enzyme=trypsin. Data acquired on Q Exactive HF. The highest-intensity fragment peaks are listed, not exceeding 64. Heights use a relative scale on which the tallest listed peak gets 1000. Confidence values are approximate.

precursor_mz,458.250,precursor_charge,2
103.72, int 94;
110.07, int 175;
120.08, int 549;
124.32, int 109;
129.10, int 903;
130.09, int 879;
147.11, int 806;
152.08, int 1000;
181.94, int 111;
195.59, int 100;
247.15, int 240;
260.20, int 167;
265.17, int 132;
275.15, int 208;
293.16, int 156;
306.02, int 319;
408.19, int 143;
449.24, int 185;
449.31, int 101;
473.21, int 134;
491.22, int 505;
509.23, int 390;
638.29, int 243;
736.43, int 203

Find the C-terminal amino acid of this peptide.
Lysine, i.e. K.

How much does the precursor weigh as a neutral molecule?
First m/z − 1.00728, then × 2: 914.485 Da.

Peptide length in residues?
It contains 7 residues.

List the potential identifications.
(ac)-HLDTFLK
Certainty: good

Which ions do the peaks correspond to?
110.07 [imm H], 120.08 [imm F], 129.10 [y1-H2O], 130.09 [y1-NH3], 147.11 [y1], 152.08 [a1], 260.20 [y2], 265.17 [a2], 275.15 [b2-H2O], 293.16 [b2], 408.19 [b3], 449.24 [precursor-H2O^2], 491.22 [b4-H2O], 509.23 [b4], 638.29 [b5-H2O], 736.43 [y6]

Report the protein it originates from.
Thiopurine S-methyltransferase (TPMT, P51580), residues 52 to 58.